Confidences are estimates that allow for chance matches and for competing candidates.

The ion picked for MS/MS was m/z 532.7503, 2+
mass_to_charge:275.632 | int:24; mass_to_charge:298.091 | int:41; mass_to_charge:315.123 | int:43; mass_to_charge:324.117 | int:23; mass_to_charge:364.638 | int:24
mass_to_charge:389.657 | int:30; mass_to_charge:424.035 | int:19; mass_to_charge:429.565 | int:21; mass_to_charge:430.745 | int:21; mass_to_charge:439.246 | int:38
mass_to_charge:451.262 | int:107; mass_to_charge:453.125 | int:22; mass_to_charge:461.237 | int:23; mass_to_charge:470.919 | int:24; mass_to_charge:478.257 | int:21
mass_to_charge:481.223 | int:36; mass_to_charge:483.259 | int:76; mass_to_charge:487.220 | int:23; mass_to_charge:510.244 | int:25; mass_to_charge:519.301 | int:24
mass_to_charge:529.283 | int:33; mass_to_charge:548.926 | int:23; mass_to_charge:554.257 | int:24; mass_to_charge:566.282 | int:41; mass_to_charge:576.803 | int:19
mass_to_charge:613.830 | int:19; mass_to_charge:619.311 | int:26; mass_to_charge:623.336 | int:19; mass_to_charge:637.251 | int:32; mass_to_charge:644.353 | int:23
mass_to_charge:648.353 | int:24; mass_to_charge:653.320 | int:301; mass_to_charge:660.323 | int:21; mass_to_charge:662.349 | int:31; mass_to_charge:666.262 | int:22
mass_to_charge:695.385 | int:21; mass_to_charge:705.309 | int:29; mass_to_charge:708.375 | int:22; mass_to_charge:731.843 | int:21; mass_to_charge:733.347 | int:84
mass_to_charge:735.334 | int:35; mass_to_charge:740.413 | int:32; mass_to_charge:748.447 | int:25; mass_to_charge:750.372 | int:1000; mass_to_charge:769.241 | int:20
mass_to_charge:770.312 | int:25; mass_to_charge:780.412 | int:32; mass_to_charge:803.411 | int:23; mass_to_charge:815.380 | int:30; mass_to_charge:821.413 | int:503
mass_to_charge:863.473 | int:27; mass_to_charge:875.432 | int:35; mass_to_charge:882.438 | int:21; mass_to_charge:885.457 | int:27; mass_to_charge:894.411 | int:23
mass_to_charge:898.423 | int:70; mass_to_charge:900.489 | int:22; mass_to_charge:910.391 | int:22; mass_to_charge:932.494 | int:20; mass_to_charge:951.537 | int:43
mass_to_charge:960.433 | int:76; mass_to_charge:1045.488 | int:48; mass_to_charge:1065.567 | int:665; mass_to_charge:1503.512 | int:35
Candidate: NEAPSDLRY, very strong
Theoretical neutral mass: 1063.4934 Da | Cleavages seen: 5 of 8 | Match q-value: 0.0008 | From protein: Sialoadhesin (SIGLEC1, Q9BZZ2) | Location: 350-358 | Species: Homo sapiens | Observed mass: 1063.486 Da | Order not shown by the fragments: N1-E2, L7-Y9
Fragment matches:
mass_to_charge:275.632 | int:24 | ion:unassigned; mass_to_charge:298.091 | int:41 | ion:unassigned; mass_to_charge:315.123 | int:43 | ion:b3; mass_to_charge:324.117 | int:23 | ion:unassigned; mass_to_charge:364.638 | int:24 | ion:unassigned
mass_to_charge:389.657 | int:30 | ion:unassigned; mass_to_charge:424.035 | int:19 | ion:unassigned; mass_to_charge:429.565 | int:21 | ion:unassigned; mass_to_charge:430.745 | int:21 | ion:unassigned; mass_to_charge:439.246 | int:38 | ion:unassigned
mass_to_charge:451.262 | int:107 | ion:y3; mass_to_charge:453.125 | int:22 | ion:unassigned; mass_to_charge:461.237 | int:23 | ion:unassigned; mass_to_charge:470.919 | int:24 | ion:unassigned; mass_to_charge:478.257 | int:21 | ion:unassigned
mass_to_charge:481.223 | int:36 | ion:unassigned; mass_to_charge:483.259 | int:76 | ion:unassigned; mass_to_charge:487.220 | int:23 | ion:unassigned; mass_to_charge:510.244 | int:25 | ion:unassigned; mass_to_charge:519.301 | int:24 | ion:unassigned
mass_to_charge:529.283 | int:33 | ion:unassigned; mass_to_charge:548.926 | int:23 | ion:unassigned; mass_to_charge:554.257 | int:24 | ion:unassigned; mass_to_charge:566.282 | int:41 | ion:y4; mass_to_charge:576.803 | int:19 | ion:unassigned
mass_to_charge:613.830 | int:19 | ion:unassigned; mass_to_charge:619.311 | int:26 | ion:unassigned; mass_to_charge:623.336 | int:19 | ion:unassigned; mass_to_charge:637.251 | int:32 | ion:unassigned; mass_to_charge:644.353 | int:23 | ion:unassigned
mass_to_charge:648.353 | int:24 | ion:unassigned; mass_to_charge:653.320 | int:301 | ion:y5; mass_to_charge:660.323 | int:21 | ion:unassigned; mass_to_charge:662.349 | int:31 | ion:unassigned; mass_to_charge:666.262 | int:22 | ion:unassigned
mass_to_charge:695.385 | int:21 | ion:unassigned; mass_to_charge:705.309 | int:29 | ion:unassigned; mass_to_charge:708.375 | int:22 | ion:unassigned; mass_to_charge:731.843 | int:21 | ion:unassigned; mass_to_charge:733.347 | int:84 | ion:y6-NH3
mass_to_charge:735.334 | int:35 | ion:unassigned; mass_to_charge:740.413 | int:32 | ion:unassigned; mass_to_charge:748.447 | int:25 | ion:unassigned; mass_to_charge:750.372 | int:1000 | ion:y6; mass_to_charge:769.241 | int:20 | ion:unassigned
mass_to_charge:770.312 | int:25 | ion:unassigned; mass_to_charge:780.412 | int:32 | ion:unassigned; mass_to_charge:803.411 | int:23 | ion:y7-H2O; mass_to_charge:815.380 | int:30 | ion:unassigned; mass_to_charge:821.413 | int:503 | ion:y7
mass_to_charge:863.473 | int:27 | ion:unassigned; mass_to_charge:875.432 | int:35 | ion:unassigned; mass_to_charge:882.438 | int:21 | ion:unassigned; mass_to_charge:885.457 | int:27 | ion:unassigned; mass_to_charge:894.411 | int:23 | ion:unassigned
mass_to_charge:898.423 | int:70 | ion:unassigned; mass_to_charge:900.489 | int:22 | ion:unassigned; mass_to_charge:910.391 | int:22 | ion:unassigned; mass_to_charge:932.494 | int:20 | ion:unassigned; mass_to_charge:951.537 | int:43 | ion:unassigned
mass_to_charge:960.433 | int:76 | ion:unassigned; mass_to_charge:1045.488 | int:48 | ion:unassigned; mass_to_charge:1065.567 | int:665 | ion:unassigned; mass_to_charge:1503.512 | int:35 | ion:unassigned

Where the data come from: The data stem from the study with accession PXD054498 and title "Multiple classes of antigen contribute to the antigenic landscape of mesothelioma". The biological material was derived from Homo sapiens. The experiment did not involve protease digestion of the sample. The mass spectrometer was Bruker Daltonics timsTOF series.